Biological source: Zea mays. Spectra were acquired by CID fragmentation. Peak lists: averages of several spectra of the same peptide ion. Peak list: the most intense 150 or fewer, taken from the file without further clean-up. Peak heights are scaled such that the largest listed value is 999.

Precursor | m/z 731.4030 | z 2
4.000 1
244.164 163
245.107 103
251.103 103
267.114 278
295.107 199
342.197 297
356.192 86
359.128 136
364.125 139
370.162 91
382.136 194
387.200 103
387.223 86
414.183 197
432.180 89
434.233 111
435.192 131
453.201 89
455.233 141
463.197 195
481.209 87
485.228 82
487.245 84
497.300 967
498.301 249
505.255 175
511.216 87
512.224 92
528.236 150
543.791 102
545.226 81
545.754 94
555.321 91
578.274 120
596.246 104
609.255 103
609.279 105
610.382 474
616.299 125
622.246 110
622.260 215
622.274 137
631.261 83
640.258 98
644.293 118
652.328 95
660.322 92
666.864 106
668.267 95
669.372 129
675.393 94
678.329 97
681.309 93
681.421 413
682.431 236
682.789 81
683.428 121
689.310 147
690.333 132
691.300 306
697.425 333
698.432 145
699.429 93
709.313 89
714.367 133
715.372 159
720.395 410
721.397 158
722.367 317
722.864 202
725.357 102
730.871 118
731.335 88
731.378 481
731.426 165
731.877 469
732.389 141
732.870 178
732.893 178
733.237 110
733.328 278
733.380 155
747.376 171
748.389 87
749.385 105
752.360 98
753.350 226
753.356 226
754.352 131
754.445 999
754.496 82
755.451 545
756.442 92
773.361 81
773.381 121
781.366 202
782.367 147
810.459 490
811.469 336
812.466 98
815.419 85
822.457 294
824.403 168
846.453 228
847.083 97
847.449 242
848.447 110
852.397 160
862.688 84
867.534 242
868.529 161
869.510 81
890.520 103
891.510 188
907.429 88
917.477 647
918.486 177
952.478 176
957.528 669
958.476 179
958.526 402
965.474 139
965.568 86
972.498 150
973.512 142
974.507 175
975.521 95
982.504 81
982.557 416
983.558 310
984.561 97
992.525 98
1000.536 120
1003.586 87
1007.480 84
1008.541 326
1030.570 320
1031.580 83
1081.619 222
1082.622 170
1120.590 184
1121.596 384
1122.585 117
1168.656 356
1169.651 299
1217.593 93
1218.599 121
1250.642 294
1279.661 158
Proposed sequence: LVEYFEAIPGVPK
Conf.: confident
Lower-ranked matches: -
Molecular formula: C71H108N14O19
Calculated mass: 1460.7915 Da
Matched intensity: 23%
Bond coverage: 7 of 12
Order taken from the database: L1-E3, P9-V11, P12-K13
Peak labels: 497.300 is y5+, 957.528 is y9+, 810.459 is y8+, 610.382 is y6+, 681.421 is y7+, 958.526 is y9+ isotope, 811.469 is y8+ isotope, 342.197 is b3+, 498.301 is y5+ isotope, 682.431 is y7+ isotope, 781.366 is b6+, 1120.590 is y10+, 505.255 is b4+, 824.403 is a7+, 244.164 is y2+, 852.397 is b7+, 782.367 is b6+ isotope, 965.474 is b8+, 683.428 is y7+ 2nd isotope, 812.466 is y8+ 2nd isotope, 652.328 is b5+, 511.216 is internal-YFEA, 487.245 is b4-H2O+